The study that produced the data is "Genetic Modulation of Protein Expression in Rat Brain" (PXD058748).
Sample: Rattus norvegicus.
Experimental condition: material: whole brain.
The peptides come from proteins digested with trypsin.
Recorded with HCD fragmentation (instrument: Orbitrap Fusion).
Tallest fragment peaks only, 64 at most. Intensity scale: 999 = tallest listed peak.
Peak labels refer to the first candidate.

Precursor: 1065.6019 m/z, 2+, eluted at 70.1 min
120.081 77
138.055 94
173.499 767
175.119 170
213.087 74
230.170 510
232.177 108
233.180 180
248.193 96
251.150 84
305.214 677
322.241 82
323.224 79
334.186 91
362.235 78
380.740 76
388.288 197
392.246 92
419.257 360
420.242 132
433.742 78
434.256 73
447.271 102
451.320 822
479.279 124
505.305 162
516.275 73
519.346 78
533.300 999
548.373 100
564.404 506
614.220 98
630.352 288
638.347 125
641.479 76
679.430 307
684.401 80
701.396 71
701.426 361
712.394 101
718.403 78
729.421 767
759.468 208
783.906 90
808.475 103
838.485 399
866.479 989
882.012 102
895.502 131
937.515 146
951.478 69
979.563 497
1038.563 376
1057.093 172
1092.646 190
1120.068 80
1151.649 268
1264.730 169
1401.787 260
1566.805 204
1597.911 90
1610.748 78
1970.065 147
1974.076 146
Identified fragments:
451.320	y1
564.404	y2
679.430	y3
808.475	y4
937.515	y5
1038.563	y6
1151.649	y7
1264.730	y8
1401.787	y9
701.396	y9(2+)
1597.911	y11
419.257	b1
533.300	b2
630.352	b3
729.421	b4
866.479	b5
979.563	b6
1092.646	b7
1566.805	b11
783.906	b11(2+)
516.275	b2-NH3
712.394	b4-NH3
505.305	a2
701.426	a4
838.485	a5
1057.093	precursor-NH3(2+)
251.150	internal-HL
334.186	internal-PVH
447.271	internal-PVHL
305.214	cleaved tag
Matches:
1) (+304.21)-NNPVHLITEEDLK(+304.21) | firm, 99%
Modified residues: a TMTpro tag on the N-terminus and a TMTpro tag on K13 | Share of listed intensity explained: 68% | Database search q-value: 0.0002 | Residues whose order the peaks leave open: none